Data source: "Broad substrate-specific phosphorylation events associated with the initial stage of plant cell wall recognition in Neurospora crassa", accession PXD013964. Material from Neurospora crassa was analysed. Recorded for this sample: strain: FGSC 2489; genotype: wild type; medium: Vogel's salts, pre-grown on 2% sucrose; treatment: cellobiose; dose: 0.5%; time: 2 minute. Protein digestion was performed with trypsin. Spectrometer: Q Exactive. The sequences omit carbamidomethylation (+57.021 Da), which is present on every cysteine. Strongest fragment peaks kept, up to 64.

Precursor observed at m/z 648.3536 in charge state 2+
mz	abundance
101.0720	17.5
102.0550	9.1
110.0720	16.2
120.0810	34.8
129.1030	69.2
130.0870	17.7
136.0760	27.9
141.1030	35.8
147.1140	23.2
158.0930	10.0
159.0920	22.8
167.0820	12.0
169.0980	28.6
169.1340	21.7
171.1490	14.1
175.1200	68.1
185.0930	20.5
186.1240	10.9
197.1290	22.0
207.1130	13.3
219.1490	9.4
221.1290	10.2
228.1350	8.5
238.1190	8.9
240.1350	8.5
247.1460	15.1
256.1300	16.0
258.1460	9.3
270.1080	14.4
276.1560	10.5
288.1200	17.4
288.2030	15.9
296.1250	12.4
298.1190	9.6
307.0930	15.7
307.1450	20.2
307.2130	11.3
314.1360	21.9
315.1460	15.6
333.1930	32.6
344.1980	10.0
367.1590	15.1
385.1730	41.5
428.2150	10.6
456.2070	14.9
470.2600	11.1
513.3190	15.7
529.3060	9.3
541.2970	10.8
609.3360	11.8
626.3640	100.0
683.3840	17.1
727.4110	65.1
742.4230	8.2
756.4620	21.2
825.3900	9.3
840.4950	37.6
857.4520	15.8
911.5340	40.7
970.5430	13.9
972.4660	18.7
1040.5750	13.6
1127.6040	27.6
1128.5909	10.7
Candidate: APSEAITPPSLGR
Certainty: confident
Not ruled out: none in contention
Elemental formula: C56H94N16O19; Bond coverage: 8 of 12; Organism: Neurospora crassa; Measured neutral mass: 1294.693 Da; Residues whose order the peaks leave open: A1-P2, P9-G12
Fragment annotation:
- y1 +R, 175.1200
- y5, 529.3060
- y6 +P, 626.3640
- y7 +T, 727.4110
- y8 +I, 840.4950
- y9 +A, 911.5340
- y10 +E, 1040.5750
- y11 +S, 1127.6040
- b2 +AP, 169.0980
- b3 +S, 256.1300
- b4 +E, 385.1730
- b5 +A, 456.2070
- y1-NH3, 158.0930
- y6-NH3, 609.3360
- b3-H2O, 238.1190
- b4-H2O, 367.1590
- a2, 141.1030
- a3, 228.1350
- a5, 428.2150
- int. PS-H2O, 167.0820
- int. PS, 185.0930
- int. SLG-H2O, 240.1350
- int. SLG, 258.1460
- int. SEA-H2O, 270.1080
- int. SEA, 288.1200
- int. PSE-H2O, 296.1250
- int. PSE, 314.1360
- imm E, 102.0550